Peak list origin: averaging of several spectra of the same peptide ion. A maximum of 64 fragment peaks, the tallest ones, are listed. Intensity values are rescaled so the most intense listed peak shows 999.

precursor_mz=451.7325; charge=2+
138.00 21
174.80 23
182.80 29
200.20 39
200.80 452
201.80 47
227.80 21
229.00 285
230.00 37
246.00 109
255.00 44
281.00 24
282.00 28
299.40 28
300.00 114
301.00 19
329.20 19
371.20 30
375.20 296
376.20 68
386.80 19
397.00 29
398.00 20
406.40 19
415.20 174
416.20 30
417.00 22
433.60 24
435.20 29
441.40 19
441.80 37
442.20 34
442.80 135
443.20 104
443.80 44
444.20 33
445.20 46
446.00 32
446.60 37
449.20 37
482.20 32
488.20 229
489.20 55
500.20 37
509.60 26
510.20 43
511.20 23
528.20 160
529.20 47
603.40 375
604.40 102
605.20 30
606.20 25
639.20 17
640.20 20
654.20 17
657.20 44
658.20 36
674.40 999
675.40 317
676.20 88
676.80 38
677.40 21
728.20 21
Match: DLADIEAR (prob. 99%)
Molecular formula: C37H63N11O15; Theoretical neutral mass: 901.4505 Da; Share of listed intensity explained: 74%; Backbone bonds with an ion: 6 of 7; Source protein: 2-oxo-4-hydroxy-4-carboxy-5-ureidoimidazoline decarboxylase (urad, A1L259); Residues: 40-47; Protein's organism: Danio rerio; Stretches of unproven order: D1-L2
Fragment annotation: a2 (200.80), b2 (229.00), y2 (246.00), b3-H2O (282.00), b3 (300.00), y3 (375.20), y3 iso1 (376.20), b4 (415.20), b4 iso1 (416.20), p-H2O++ (442.80), y4 (488.20), y4 iso1 (489.20), b5-H2O (510.20), b5 (528.20), b5 iso1 (529.20), y5 (603.40), y5 iso1 (604.40), b6-H2O (639.20), y6 (674.40), y6 iso1 (675.40), b7 (728.20)

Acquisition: The specimen is from Danio rerio. Method used for fragmentation: CID. Fragment masses are of low resolution, good to about 0.5 m/z.